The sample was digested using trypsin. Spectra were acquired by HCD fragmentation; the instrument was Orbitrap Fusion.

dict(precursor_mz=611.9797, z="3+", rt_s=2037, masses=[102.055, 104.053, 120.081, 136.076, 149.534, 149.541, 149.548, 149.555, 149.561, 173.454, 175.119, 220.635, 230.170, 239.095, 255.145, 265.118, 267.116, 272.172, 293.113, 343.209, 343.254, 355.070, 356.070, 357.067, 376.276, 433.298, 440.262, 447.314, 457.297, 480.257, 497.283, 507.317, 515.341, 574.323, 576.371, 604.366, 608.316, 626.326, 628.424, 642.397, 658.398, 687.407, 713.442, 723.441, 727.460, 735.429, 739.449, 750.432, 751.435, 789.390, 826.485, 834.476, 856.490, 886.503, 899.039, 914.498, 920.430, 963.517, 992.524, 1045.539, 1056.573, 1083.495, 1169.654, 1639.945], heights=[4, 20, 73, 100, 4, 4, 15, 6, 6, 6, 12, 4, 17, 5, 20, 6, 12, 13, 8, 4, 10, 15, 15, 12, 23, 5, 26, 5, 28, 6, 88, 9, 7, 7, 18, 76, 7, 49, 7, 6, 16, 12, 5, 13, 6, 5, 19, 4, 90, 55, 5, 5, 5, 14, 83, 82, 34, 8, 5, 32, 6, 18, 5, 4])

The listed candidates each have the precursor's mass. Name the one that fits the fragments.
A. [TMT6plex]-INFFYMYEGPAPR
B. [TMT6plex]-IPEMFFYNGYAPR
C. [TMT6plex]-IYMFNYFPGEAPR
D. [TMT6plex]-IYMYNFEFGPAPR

Option A: [TMT6plex]-INFFYMYEGPAPR. b and y ions matched: 16 for A, 4 for B, 5 for C and 7 for D.

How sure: 99%
Ions assigned: 102.055: immonium E, 104.053: immonium M, 120.081: immonium F, 136.076: immonium Y, 175.119: y1, 220.635: y4(2+), 230.170: cleaved tag, 255.145: y2-NH3, 265.118: internal YE-CO, 272.172: y2, 293.113: internal YE, 343.209: y3, 343.254: b1, 440.262: y4, 457.297: b2, 480.257: y5-NH3, 497.283: y5, 576.371: a3, 604.366: b3, 608.316: y6-H2O, 626.326: y6, 723.441: a4, 751.435: b4, 789.390: y7, 886.503: a5, 914.498: b5, 920.430: y8, 1045.539: b6, 1083.495: y9